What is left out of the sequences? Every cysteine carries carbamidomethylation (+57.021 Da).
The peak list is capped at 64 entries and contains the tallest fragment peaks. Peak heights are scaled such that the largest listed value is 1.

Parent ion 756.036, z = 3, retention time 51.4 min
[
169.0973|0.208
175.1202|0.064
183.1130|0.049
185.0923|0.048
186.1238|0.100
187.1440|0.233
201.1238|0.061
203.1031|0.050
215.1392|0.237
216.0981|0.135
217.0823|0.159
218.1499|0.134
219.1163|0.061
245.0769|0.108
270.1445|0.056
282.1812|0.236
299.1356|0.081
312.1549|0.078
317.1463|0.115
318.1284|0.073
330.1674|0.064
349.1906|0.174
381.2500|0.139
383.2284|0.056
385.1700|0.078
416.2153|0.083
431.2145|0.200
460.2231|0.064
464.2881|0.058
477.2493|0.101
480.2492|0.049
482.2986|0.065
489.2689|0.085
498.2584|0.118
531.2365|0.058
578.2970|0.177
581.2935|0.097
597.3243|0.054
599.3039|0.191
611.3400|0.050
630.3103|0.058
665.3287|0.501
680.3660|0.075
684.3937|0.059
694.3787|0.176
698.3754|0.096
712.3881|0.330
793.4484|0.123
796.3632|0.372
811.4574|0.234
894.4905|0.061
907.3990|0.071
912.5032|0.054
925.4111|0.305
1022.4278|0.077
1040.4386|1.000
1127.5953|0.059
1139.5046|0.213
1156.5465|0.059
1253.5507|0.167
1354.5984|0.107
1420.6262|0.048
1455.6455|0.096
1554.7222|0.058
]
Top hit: LTDTPAIVTTNVDEMSTQMAK
Assignment confidence: 0.99
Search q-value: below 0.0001
Peak annotations:
[
169.0973|0.208 internal-PA
175.1202|0.064 ?
183.1130|0.049 ?
185.0923|0.048 internal-TT-H2O
186.1238|0.100 ?
187.1440|0.233 a2
201.1238|0.061 y2-NH3
203.1031|0.050 internal-TT
215.1392|0.237 b2
216.0981|0.135 internal-TN
217.0823|0.159 internal-TD
218.1499|0.134 y2
219.1163|0.061 ?
245.0769|0.108 internal-DE
270.1445|0.056 internal-TPA
282.1812|0.236 internal-PAI
299.1356|0.081 internal-TTN-H2O
312.1549|0.078 b3-H2O
317.1463|0.115 internal-TTN
318.1284|0.073 internal-TDT
330.1674|0.064 b3
349.1906|0.174 y3
381.2500|0.139 internal-PAIV
383.2284|0.056 internal-TPAI
385.1700|0.078 internal-DTPA
416.2153|0.083 internal-VTTN
431.2145|0.200 b4
460.2231|0.064 y4-NH3
464.2881|0.058 ?
477.2493|0.101 y4
480.2492|0.049 ?
482.2986|0.065 internal-PAIVT
489.2689|0.085 ?
498.2584|0.118 ?
531.2365|0.058 ?
578.2970|0.177 y5
581.2935|0.097 b6-H2O
597.3243|0.054 ?
599.3039|0.191 b6
611.3400|0.050 ?
630.3103|0.058 ?
665.3287|0.501 y6
680.3660|0.075 ?
684.3937|0.059 a7
694.3787|0.176 b7-H2O
698.3754|0.096 ?
712.3881|0.330 b7
793.4484|0.123 b8-H2O
796.3632|0.372 y7
811.4574|0.234 b8
894.4905|0.061 b9-H2O
907.3990|0.071 y8-H2O
912.5032|0.054 b9
925.4111|0.305 y8
1022.4278|0.077 y9-H2O
1040.4386|1.000 y9
1127.5953|0.059 b11
1139.5046|0.213 y10
1156.5465|0.059 ?
1253.5507|0.167 y11
1354.5984|0.107 y12
1420.6262|0.048 ?
1455.6455|0.096 y13
1554.7222|0.058 y14
]

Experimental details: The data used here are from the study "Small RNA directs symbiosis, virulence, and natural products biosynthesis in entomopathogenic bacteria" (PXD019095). Organism of origin: Photorhabdus laumondii. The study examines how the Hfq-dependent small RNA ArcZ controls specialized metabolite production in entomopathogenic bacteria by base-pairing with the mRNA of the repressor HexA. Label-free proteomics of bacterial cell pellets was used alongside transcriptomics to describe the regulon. Proteins were cut into peptides with trypsin. The measurements were made on Q Exactive.